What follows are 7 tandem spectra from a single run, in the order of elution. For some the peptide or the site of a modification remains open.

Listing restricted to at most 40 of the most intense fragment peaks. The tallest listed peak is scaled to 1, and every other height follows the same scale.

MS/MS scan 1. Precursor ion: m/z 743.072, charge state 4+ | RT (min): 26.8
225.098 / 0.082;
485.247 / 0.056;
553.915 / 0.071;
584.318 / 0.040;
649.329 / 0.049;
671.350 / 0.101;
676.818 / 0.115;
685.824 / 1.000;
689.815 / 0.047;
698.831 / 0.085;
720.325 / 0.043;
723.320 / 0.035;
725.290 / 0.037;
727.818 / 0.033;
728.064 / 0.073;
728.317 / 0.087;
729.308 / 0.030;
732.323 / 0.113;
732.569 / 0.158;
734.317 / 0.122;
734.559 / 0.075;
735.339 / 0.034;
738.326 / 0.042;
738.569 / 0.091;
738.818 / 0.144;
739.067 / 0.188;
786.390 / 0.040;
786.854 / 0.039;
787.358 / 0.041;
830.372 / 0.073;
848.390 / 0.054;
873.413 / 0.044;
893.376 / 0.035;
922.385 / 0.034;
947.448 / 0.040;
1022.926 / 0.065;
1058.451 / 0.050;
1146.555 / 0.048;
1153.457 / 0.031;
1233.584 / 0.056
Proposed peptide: GHRGSSGSQASDSEGHSENSDTQSVSGHGK
Assignment confidence: low, 60%
Precursor neutral mass: 2968.259 Da
Peak identities:
225.098 / 0.082 [n/a];
485.247 / 0.056 [y5];
553.915 / 0.071 [n/a];
584.318 / 0.040 [y6];
649.329 / 0.049 [n/a];
671.350 / 0.101 [y7];
676.818 / 0.115 [n/a];
685.824 / 1.000 [n/a];
689.815 / 0.047 [n/a];
698.831 / 0.085 [n/a];
720.325 / 0.043 [n/a];
723.320 / 0.035 [n/a];
725.290 / 0.037 [n/a];
727.818 / 0.033 [n/a];
728.064 / 0.073 [n/a];
728.317 / 0.087 [n/a];
729.308 / 0.030 [n/a];
732.323 / 0.113 [n/a];
732.569 / 0.158 [n/a];
734.317 / 0.122 [n/a];
734.559 / 0.075 [n/a];
735.339 / 0.034 [n/a];
738.326 / 0.042 [n/a];
738.569 / 0.091 [precursor-H2O++++];
738.818 / 0.144 [precursor-NH3++++];
739.067 / 0.188 [precursor-NH3++++ iso1];
786.390 / 0.040 [n/a];
786.854 / 0.039 [n/a];
787.358 / 0.041 [n/a];
830.372 / 0.073 [n/a];
848.390 / 0.054 [n/a];
873.413 / 0.044 [n/a];
893.376 / 0.035 [n/a];
922.385 / 0.034 [n/a];
947.448 / 0.040 [n/a];
1022.926 / 0.065 [y20++];
1058.451 / 0.050 [y21++];
1146.555 / 0.048 [n/a];
1153.457 / 0.031 [n/a];
1233.584 / 0.056 [n/a]

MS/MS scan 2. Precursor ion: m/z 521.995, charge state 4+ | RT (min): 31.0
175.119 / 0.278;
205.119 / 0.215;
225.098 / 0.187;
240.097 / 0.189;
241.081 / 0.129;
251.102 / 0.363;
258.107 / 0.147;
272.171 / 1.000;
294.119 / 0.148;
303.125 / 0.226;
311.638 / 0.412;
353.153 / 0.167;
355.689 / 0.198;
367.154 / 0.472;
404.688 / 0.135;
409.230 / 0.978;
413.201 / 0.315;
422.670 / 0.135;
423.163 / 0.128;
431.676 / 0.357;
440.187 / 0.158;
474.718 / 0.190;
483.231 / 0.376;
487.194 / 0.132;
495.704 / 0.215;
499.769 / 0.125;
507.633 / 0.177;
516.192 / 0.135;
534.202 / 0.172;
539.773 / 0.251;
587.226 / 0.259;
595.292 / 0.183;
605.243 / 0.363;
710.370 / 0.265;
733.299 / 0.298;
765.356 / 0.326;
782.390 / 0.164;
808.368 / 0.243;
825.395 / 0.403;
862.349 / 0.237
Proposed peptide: SNSNTTQETLEIM[Oxidation]KESEK
Assignment confidence: low, 40%
Precursor neutral mass: 2083.951 Da
Peak identities:
175.119 / 0.278 [n/a];
205.119 / 0.215 [n/a];
225.098 / 0.187 [n/a];
240.097 / 0.189 [n/a];
241.081 / 0.129 [n/a];
251.102 / 0.363 [n/a];
258.107 / 0.147 [n/a];
272.171 / 1.000 [n/a];
294.119 / 0.148 [n/a];
303.125 / 0.226 [n/a];
311.638 / 0.412 [n/a];
353.153 / 0.167 [n/a];
355.689 / 0.198 [n/a];
367.154 / 0.472 [n/a];
404.688 / 0.135 [n/a];
409.230 / 0.978 [n/a];
413.201 / 0.315 [n/a];
422.670 / 0.135 [n/a];
423.163 / 0.128 [n/a];
431.676 / 0.357 [n/a];
440.187 / 0.158 [n/a];
474.718 / 0.190 [n/a];
483.231 / 0.376 [n/a];
487.194 / 0.132 [n/a];
495.704 / 0.215 [n/a];
499.769 / 0.125 [n/a];
507.633 / 0.177 [n/a];
516.192 / 0.135 [n/a];
534.202 / 0.172 [n/a];
539.773 / 0.251 [n/a];
587.226 / 0.259 [n/a];
595.292 / 0.183 [n/a];
605.243 / 0.363 [b6];
710.370 / 0.265 [n/a];
733.299 / 0.298 [b7];
765.356 / 0.326 [n/a];
782.390 / 0.164 [y13-H2O++];
808.368 / 0.243 [n/a];
825.395 / 0.403 [n/a];
862.349 / 0.237 [b8]

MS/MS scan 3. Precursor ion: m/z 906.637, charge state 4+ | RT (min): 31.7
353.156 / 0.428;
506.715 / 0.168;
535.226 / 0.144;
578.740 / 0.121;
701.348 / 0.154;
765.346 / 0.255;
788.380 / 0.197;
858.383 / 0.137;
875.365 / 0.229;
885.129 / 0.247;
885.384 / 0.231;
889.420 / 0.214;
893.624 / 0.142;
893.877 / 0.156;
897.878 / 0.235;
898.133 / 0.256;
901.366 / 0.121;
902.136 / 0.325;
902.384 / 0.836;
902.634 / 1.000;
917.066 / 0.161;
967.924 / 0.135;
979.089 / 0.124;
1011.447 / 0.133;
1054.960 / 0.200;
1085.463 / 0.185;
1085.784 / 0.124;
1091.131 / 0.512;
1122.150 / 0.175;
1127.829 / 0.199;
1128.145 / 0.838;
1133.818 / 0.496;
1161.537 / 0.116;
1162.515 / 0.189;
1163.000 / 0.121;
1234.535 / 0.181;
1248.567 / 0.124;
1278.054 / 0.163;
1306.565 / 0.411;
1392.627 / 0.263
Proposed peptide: SHQSSYGQHGSGSSQSSGYGQHGSSSGQTSGFGQHR
Assignment confidence: high, 90%
Molecular formula: C145H211N53O58
Calculated mass: 3622.5191 Da
From protein: Filaggrin-2 (FLG2, Q5D862)
Position in protein: 840-875
Precursor neutral mass: 3622.519 Da
Peak identities:
353.156 / 0.428 [b3];
506.715 / 0.168 [b9++];
535.226 / 0.144 [b10++];
578.740 / 0.121 [b11++];
701.348 / 0.154 [y6];
765.346 / 0.255 [y15++];
788.380 / 0.197 [y7];
858.383 / 0.137 [n/a];
875.365 / 0.229 [b8];
885.129 / 0.247 [n/a];
885.384 / 0.231 [n/a];
889.420 / 0.214 [y8];
893.624 / 0.142 [n/a];
893.877 / 0.156 [n/a];
897.878 / 0.235 [n/a];
898.133 / 0.256 [n/a];
901.366 / 0.121 [n/a];
902.136 / 0.325 [precursor-H2O++++];
902.384 / 0.836 [precursor-NH3++++];
902.634 / 1.000 [precursor-NH3++++ iso1];
917.066 / 0.161 [y28+++];
967.924 / 0.135 [y19++];
979.089 / 0.124 [n/a];
1011.447 / 0.133 [y20++];
1054.960 / 0.200 [y21++];
1085.463 / 0.185 [n/a];
1085.784 / 0.124 [n/a];
1091.131 / 0.512 [y33+++];
1122.150 / 0.175 [n/a];
1127.829 / 0.199 [n/a];
1128.145 / 0.838 [n/a];
1133.818 / 0.496 [y34+++];
1161.537 / 0.116 [y11];
1162.515 / 0.189 [y23++];
1163.000 / 0.121 [n/a];
1234.535 / 0.181 [y25++];
1248.567 / 0.124 [y12];
1278.054 / 0.163 [y26++];
1306.565 / 0.411 [y27++];
1392.627 / 0.263 [y14]

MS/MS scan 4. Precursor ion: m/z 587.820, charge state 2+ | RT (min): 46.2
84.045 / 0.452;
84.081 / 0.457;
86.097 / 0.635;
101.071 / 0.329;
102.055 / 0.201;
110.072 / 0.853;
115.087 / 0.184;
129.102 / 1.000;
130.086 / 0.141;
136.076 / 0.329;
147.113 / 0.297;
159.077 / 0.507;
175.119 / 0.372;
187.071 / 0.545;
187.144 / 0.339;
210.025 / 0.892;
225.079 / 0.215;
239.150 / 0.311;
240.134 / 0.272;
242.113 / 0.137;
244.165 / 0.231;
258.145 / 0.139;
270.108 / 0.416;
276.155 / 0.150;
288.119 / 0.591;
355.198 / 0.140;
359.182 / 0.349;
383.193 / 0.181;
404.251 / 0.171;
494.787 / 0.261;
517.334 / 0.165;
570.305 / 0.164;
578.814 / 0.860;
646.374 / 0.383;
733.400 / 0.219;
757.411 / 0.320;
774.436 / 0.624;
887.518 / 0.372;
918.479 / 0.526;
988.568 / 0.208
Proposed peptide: DATIQELKEK
Assignment confidence: very high, 99%
Molecular formula: C50H87N13O19
Calculated mass: 1173.6241 Da
From protein: Tuftelin (TUFT1, Q9NNX1)
Position in protein: 320-329
Precursor neutral mass: 1173.625 Da
Peak identities:
84.045 / 0.452 [E-H2O immonium];
84.081 / 0.457 [K-NH3 immonium];
86.097 / 0.635 [L/I immonium];
101.071 / 0.329 [Q immonium];
102.055 / 0.201 [E immonium];
110.072 / 0.853 [n/a];
115.087 / 0.184 [n/a];
129.102 / 1.000 [y1-H2O];
130.086 / 0.141 [y1-NH3];
136.076 / 0.329 [n/a];
147.113 / 0.297 [y1];
159.077 / 0.507 [a2];
175.119 / 0.372 [n/a];
187.071 / 0.545 [b2];
187.144 / 0.339 [n/a];
210.025 / 0.892 [n/a];
225.079 / 0.215 [n/a];
239.150 / 0.311 [n/a];
240.134 / 0.272 [n/a];
242.113 / 0.137 [n/a];
244.165 / 0.231 [n/a];
258.145 / 0.139 [y2-H2O];
270.108 / 0.416 [b3-H2O];
276.155 / 0.150 [y2];
288.119 / 0.591 [b3];
355.198 / 0.140 [n/a];
359.182 / 0.349 [n/a];
383.193 / 0.181 [b4-H2O];
404.251 / 0.171 [y3];
494.787 / 0.261 [y8++];
517.334 / 0.165 [y4];
570.305 / 0.164 [n/a];
578.814 / 0.860 [precursor-H2O++];
646.374 / 0.383 [y5];
733.400 / 0.219 [n/a];
757.411 / 0.320 [y6-NH3];
774.436 / 0.624 [y6];
887.518 / 0.372 [y7];
918.479 / 0.526 [n/a];
988.568 / 0.208 [y8]

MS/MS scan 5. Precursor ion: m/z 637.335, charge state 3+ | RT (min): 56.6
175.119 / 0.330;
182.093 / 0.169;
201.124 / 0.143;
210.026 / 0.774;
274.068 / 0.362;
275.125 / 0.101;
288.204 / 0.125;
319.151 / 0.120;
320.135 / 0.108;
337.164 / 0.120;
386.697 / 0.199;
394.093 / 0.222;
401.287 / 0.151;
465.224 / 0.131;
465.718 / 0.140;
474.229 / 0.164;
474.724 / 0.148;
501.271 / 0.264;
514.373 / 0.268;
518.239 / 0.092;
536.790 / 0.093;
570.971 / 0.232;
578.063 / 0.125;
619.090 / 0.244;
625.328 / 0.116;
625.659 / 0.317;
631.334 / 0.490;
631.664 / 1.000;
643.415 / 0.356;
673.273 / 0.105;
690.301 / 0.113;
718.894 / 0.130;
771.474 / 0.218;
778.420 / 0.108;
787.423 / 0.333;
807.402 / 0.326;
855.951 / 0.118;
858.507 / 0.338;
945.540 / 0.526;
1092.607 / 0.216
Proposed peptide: QAHHTDKFSSQELILR
Assignment confidence: very high, 99%
Molecular formula: C83H132N26O26
Calculated mass: 1908.9806 Da
From protein: Protein-glutamine gamma-glutamyltransferase E (TGM3, Q08188)
Position in protein: 18-33
Precursor neutral mass: 1908.983 Da
Peak identities:
175.119 / 0.330 [y1];
182.093 / 0.169 [b2-H2O];
201.124 / 0.143 [n/a];
210.026 / 0.774 [n/a];
274.068 / 0.362 [n/a];
275.125 / 0.101 [internal HH];
288.204 / 0.125 [y2];
319.151 / 0.120 [b3-H2O];
320.135 / 0.108 [b3-NH3];
337.164 / 0.120 [b3];
386.697 / 0.199 [n/a];
394.093 / 0.222 [n/a];
401.287 / 0.151 [y3];
465.224 / 0.131 [n/a];
465.718 / 0.140 [n/a];
474.229 / 0.164 [n/a];
474.724 / 0.148 [b8-NH3++];
501.271 / 0.264 [n/a];
514.373 / 0.268 [y4];
518.239 / 0.092 [b9-NH3++];
536.790 / 0.093 [n/a];
570.971 / 0.232 [y14+++];
578.063 / 0.125 [n/a];
619.090 / 0.244 [n/a];
625.328 / 0.116 [n/a];
625.659 / 0.317 [n/a];
631.334 / 0.490 [precursor-H2O+++];
631.664 / 1.000 [precursor-NH3+++];
643.415 / 0.356 [y5];
673.273 / 0.105 [b6-NH3];
690.301 / 0.113 [b6];
718.894 / 0.130 [y12++];
771.474 / 0.218 [y6];
778.420 / 0.108 [y13-H2O++];
787.423 / 0.333 [y13++];
807.402 / 0.326 [n/a];
855.951 / 0.118 [y14++];
858.507 / 0.338 [y7];
945.540 / 0.526 [y8];
1092.607 / 0.216 [y9]

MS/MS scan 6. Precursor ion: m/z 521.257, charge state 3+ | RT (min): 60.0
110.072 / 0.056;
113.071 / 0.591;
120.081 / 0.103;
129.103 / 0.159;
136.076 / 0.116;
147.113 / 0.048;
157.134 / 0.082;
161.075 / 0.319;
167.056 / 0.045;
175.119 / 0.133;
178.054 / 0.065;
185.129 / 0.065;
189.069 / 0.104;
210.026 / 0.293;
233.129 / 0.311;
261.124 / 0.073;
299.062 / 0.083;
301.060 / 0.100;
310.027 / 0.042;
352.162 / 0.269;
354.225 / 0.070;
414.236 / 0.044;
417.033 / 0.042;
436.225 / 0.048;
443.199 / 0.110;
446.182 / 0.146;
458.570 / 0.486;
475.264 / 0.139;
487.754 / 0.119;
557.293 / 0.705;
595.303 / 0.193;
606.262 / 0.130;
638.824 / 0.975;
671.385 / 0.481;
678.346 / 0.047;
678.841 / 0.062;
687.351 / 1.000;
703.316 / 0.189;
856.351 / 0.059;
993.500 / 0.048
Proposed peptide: GMPYGGRGDPVNVSR
Assignment confidence: high, 90%
Molecular formula: C65H104N22O21S
Calculated mass: 1560.7467 Da
From protein: Protein-glutamine gamma-glutamyltransferase K (TGM1, P22735)
Position in protein: 309-323
Precursor neutral mass: 1560.749 Da
Peak identities:
110.072 / 0.056 [n/a];
113.071 / 0.591 [n/a];
120.081 / 0.103 [n/a];
129.103 / 0.159 [n/a];
136.076 / 0.116 [Y immonium];
147.113 / 0.048 [n/a];
157.134 / 0.082 [n/a];
161.075 / 0.319 [a2];
167.056 / 0.045 [n/a];
175.119 / 0.133 [y1];
178.054 / 0.065 [n/a];
185.129 / 0.065 [n/a];
189.069 / 0.104 [b2];
210.026 / 0.293 [n/a];
233.129 / 0.311 [internal PY-CO];
261.124 / 0.073 [internal PY];
299.062 / 0.083 [n/a];
301.060 / 0.100 [n/a];
310.027 / 0.042 [n/a];
352.162 / 0.269 [n/a];
354.225 / 0.070 [n/a];
414.236 / 0.044 [n/a];
417.033 / 0.042 [n/a];
436.225 / 0.048 [n/a];
443.199 / 0.110 [n/a];
446.182 / 0.146 [n/a];
458.570 / 0.486 [y13+++];
475.264 / 0.139 [y4];
487.754 / 0.119 [n/a];
557.293 / 0.705 [y11++];
595.303 / 0.193 [n/a];
606.262 / 0.130 [n/a];
638.824 / 0.975 [y12++];
671.385 / 0.481 [y6];
678.346 / 0.047 [y13-H2O++];
678.841 / 0.062 [y13-NH3++];
687.351 / 1.000 [y13++];
703.316 / 0.189 [n/a];
856.351 / 0.059 [n/a];
993.500 / 0.048 [n/a]

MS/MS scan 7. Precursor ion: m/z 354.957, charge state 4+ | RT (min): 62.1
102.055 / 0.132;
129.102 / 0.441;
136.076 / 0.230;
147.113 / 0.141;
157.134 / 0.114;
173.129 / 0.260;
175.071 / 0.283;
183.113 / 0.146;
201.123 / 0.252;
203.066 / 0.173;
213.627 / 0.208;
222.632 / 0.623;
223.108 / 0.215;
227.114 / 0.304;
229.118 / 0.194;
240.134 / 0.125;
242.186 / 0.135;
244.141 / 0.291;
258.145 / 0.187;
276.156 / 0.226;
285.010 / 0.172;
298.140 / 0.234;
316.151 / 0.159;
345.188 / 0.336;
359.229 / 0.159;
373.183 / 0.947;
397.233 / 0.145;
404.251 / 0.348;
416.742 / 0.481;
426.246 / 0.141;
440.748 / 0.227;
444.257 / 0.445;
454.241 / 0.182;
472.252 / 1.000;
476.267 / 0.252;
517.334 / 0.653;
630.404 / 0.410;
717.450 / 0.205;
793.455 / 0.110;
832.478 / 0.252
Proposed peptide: SREVIDSIIKEK
Assignment confidence: very high, 99%
Molecular formula: C61H109N17O21
Calculated mass: 1415.7984 Da
From protein: Histidine ammonia-lyase (HAL, P42357)
Position in protein: 149-160
Precursor neutral mass: 1415.799 Da
Peak identities:
102.055 / 0.132 [E immonium];
129.102 / 0.441 [y1-H2O];
136.076 / 0.230 [n/a];
147.113 / 0.141 [y1];
157.134 / 0.114 [n/a];
173.129 / 0.260 [internal SI-CO];
175.071 / 0.283 [internal DS-CO];
183.113 / 0.146 [internal SI-H2O];
201.123 / 0.252 [internal SI];
203.066 / 0.173 [internal DS];
213.627 / 0.208 [n/a];
222.632 / 0.623 [n/a];
223.108 / 0.215 [n/a];
227.114 / 0.304 [b2-NH3];
229.118 / 0.194 [internal EV];
240.134 / 0.125 [n/a];
242.186 / 0.135 [internal IK];
244.141 / 0.291 [b2];
258.145 / 0.187 [y2-H2O];
276.156 / 0.226 [y2];
285.010 / 0.172 [n/a];
298.140 / 0.234 [internal IDS-H2O];
316.151 / 0.159 [internal IDS];
345.188 / 0.336 [a3];
359.229 / 0.159 [y6++];
373.183 / 0.947 [b3];
397.233 / 0.145 [n/a];
404.251 / 0.348 [y3];
416.742 / 0.481 [y7++];
426.246 / 0.141 [n/a];
440.748 / 0.227 [n/a];
444.257 / 0.445 [a4];
454.241 / 0.182 [b4-H2O];
472.252 / 1.000 [b4];
476.267 / 0.252 [n/a];
517.334 / 0.653 [y4];
630.404 / 0.410 [n/a];
717.450 / 0.205 [y6];
793.455 / 0.110 [n/a];
832.478 / 0.252 [y7]

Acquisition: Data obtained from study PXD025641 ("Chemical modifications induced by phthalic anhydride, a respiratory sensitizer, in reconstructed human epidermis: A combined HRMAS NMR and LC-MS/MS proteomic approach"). The material is from Homo sapiens. Sample details: material: reconstructed human epidermis. The proteins were cleaved with trypsin. The mass spectrometer used for acquisition was Q Exactive HF.